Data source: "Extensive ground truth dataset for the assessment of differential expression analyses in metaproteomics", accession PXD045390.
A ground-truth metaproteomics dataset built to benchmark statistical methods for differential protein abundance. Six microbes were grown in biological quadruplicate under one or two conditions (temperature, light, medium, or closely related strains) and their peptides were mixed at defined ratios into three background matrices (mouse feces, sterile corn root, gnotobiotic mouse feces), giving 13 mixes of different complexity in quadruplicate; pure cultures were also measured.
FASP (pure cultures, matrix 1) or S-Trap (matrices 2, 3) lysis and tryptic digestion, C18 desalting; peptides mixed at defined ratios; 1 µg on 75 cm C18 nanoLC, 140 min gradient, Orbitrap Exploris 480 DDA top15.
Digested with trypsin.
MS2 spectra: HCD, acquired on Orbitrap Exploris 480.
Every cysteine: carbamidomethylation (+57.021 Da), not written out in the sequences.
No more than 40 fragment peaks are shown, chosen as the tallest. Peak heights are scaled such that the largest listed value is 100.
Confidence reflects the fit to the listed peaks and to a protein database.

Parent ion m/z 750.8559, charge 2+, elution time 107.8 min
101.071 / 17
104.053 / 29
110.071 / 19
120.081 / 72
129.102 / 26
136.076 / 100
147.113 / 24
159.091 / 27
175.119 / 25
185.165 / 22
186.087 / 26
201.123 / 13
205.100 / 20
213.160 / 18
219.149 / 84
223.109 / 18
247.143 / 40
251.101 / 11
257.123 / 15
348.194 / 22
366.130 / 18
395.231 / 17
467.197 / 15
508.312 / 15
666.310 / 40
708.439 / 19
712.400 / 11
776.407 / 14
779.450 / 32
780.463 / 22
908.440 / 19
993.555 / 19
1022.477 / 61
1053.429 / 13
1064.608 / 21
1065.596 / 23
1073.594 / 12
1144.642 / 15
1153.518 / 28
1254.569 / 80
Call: FVTMNEIADDFAK, 0.99
Mods: none | Molecular formula: C67H101N15O22S | Calculated mass: 1499.6966 Da | Mass error: +0.4 ppm | Share of listed intensity explained: 48% | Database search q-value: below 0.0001 | Residues whose order the peaks leave open: F1-V2, E6-I7, A8-A12
Identified fragments: M immonium (104.053) | F immonium (120.081) | y_1-H2O (129.102) | y_1 (147.113) | y_2-NH3 (201.123) | a_2 (219.149) | b_2 (247.143) | b_3 (348.194) | y_6 (666.310) | y_8 (908.440) | y_9 (1022.477) | y_10 (1153.518) | y_11 (1254.569)
Likely co-fragmented peptide: ANSGHPGMPM[+15.9949]GMADVATVLFTK/3 at m/z 750.02, with b_2 (186.087) | y_3 (395.231) | b_5 (467.197) | y_4 (508.312) | y_9 (993.555) | b_11 (1053.429)